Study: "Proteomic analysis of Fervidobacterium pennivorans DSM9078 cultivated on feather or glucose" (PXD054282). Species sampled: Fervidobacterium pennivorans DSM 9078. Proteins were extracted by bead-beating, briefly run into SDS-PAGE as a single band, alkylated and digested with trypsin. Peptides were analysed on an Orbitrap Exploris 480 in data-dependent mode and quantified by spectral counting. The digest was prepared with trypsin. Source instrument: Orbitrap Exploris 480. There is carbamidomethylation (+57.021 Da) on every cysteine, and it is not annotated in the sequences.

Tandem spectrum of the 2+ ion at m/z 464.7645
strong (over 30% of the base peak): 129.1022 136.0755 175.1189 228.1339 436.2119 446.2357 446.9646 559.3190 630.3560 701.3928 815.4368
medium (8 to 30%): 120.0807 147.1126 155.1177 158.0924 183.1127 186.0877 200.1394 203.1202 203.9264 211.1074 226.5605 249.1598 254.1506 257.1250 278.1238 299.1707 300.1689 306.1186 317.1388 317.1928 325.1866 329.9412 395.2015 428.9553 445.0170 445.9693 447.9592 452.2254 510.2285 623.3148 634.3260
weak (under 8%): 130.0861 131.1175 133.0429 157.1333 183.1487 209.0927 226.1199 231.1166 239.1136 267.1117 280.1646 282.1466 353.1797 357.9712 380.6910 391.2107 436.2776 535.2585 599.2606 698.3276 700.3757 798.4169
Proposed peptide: LNAAIEAAR
Conf.: confident
Elemental formula: C39H69N13O13
Error: +0.7 ppm
Explained intensity: 37%
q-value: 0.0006
Termini: one end was not made by the enzyme
Stretches of unproven order: none
Explained peaks:
158.09,y1-NH3
175.12,y1
200.14,a2
211.11,b2-NH3
228.13,b2
257.13,int. NAA
280.16,y5++
282.15,b3-NH3
299.17,b3
300.17,y3-NH3
317.19,y3
353.18,b4-NH3
446.24,y4
559.32,y5
630.36,y6
701.39,y7
798.42,y8-NH3
815.44,y8